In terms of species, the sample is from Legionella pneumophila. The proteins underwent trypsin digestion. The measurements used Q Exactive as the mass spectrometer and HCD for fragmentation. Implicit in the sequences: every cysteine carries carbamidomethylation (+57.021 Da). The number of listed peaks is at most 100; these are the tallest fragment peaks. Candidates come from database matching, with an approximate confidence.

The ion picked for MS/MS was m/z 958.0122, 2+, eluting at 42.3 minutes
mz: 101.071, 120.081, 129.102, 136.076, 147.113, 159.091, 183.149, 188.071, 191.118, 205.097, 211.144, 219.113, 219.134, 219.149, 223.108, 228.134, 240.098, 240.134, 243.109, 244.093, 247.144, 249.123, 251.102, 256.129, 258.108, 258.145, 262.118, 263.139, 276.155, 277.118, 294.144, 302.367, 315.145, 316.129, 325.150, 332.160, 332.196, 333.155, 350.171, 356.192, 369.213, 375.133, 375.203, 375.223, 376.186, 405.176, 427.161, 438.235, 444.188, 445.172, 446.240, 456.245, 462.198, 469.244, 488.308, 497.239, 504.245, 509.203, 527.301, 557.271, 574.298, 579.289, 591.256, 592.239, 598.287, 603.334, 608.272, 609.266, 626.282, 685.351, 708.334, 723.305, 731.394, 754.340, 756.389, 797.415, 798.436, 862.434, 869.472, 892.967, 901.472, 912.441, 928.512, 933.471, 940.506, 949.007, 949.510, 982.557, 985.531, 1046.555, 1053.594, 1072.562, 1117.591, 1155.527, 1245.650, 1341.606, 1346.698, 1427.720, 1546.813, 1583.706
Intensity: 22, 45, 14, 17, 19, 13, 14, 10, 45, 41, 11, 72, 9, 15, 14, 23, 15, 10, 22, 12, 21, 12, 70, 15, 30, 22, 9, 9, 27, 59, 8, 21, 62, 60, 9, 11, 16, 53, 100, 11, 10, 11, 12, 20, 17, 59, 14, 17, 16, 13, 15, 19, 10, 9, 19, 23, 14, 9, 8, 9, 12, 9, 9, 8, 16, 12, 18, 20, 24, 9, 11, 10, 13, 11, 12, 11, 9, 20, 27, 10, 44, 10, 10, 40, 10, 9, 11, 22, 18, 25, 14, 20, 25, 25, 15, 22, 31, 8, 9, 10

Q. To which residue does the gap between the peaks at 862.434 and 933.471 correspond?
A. Delta = 71.037; match: alanine (A) (residue mass 71.037).

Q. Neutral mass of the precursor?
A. Neutral mass: 1914.010 Da; formula: (m/z − 1.00728) × 2.

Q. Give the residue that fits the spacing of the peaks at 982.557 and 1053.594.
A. Gap of 71.037 observed, consistent with residue mass 71.037 for alanine (A).

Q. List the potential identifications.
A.
- IPGTSLTQAIAMQDLVEK, probability 0.99

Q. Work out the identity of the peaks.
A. immonium Q (101.071); y1-H2O (129.102); y1 (147.113); a2 (183.149); b2 (211.144); internal PGT (256.129); y2-H2O (258.145); y2 (276.155); b4 (369.213); internal MQD (375.133); y3 (375.223); b5-H2O (438.235); b5 (456.245); y4 (488.308); y5 (603.334); y6 (731.394); b8 (798.436); y7 (862.434); b9 (869.472); y17^2 (901.472); y8 (933.471); precursor-H2O^2 (949.007); precursor-H2O^2+i (949.510); b10 (982.557); y9 (1046.555); b11 (1053.594); y10 (1117.591); y11 (1245.650); y12 (1346.698); b14 (1427.720); y14 (1546.813)